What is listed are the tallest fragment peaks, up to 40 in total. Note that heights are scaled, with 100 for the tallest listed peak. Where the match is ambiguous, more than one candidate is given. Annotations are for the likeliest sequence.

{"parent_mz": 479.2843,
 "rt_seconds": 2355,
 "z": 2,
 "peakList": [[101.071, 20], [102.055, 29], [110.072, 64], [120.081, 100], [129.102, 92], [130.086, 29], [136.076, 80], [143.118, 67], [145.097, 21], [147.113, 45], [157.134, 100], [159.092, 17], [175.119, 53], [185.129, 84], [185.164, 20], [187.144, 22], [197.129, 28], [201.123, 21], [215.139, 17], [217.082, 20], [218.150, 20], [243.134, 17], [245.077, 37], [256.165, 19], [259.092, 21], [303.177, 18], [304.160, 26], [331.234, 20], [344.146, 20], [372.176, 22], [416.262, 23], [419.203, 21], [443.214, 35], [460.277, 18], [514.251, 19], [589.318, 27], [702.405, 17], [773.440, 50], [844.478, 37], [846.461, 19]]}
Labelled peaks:
| m/z | ion |
|---|---|
| 147.113 | y1 |
| 218.150 | y2 |
| 331.234 | y3 |
| 460.277 | y4 |
| 589.318 | y5 |
| 702.405 | y6 |
| 773.440 | y7 |
| 844.478 | y8 |
| 185.129 | b2 |
| 256.165 | b3 |
| 129.102 | y1-18 |
| 130.086 | y1-17 |
| 201.123 | y2-17 |
| 157.134 | a2 |
| 372.176 | int(IEE) |
| 443.214 | int(AIEE) |
| 102.055 | Imm-E |
Best candidate: IAAIEELAK
Confidence in the match: 99%
PTMs: none
Calculated mass: 956.5542 Da
Mass error: -0.2 ppm
Intensity explained: 47%
Bonds covered: 8 of 8

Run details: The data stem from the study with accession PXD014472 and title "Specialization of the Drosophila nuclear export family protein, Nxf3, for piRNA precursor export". The sample was obtained from Drosophila melanogaster. Experimental condition: strain: w1118; material: ovary; genotype: wild type (control); time: 3-5 days old; treatment: Nxf3 immunoprecipitation; extract: anti-Nxf3 immunoprecipitate, on-bead trypsin digest. The peptides come from proteins digested with trypsin. The instrument in this experiment was Q Exactive HF; ions were fragmented by HCD.